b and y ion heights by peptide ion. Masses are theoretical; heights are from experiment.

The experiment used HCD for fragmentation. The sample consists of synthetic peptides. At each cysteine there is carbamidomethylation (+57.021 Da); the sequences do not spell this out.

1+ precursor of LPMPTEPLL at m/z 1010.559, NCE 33
211.144 75 "b2"
245.186 21 "y2"
342.185 19 "b3"
342.239 100 "y3"
439.237 10 "b4"
471.281 9 "y4"
540.285 9 "b5"
766.380 5 "b7"
800.422 8 "y7"
879.464 9 "b8"
897.475 12 "y8"

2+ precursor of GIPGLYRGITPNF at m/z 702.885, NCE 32
166.086 15 "y1"
171.113 9 "b2"
268.166 10 "b3"
280.129 23 "y2"
325.187 11 "b4"
377.182 100 "y3"
379.221 5 "b7 2+"
407.732 3 "b8 2+"
438.271 5 "b5"
464.274 3 "b9 2+"
478.230 19 "y4"
617.833 46 "y11 2+"
648.335 1 "y6"
757.436 24 "b7"
804.436 6 "y7"
814.457 17 "b8"
927.541 10 "b9"
967.500 16 "y8"
1028.589 21 "b10"
1080.584 5 "y9"
1137.605 17 "y10"
1234.658 27 "y11"
1239.684 1 "b12"

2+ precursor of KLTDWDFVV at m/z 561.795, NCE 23
118.086 29 "y1"
217.155 16 "y2"
380.187 3 "b6 2+"
453.721 8 "b7 2+"
503.256 5 "b8 2+"
644.340 3 "b5"
759.367 24 "b6"
906.436 100 "b7"
1005.504 67 "b8"

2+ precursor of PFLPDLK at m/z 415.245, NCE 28
147.113 27 "y1"
245.128 82 "b2"
260.197 100 "y2"
358.213 45 "b3"
375.224 4 "y3"
455.265 1 "b4"
472.277 61 "y4"
570.292 31 "b5"
585.361 55 "y5"
683.376 2 "b6"
732.429 54 "y6"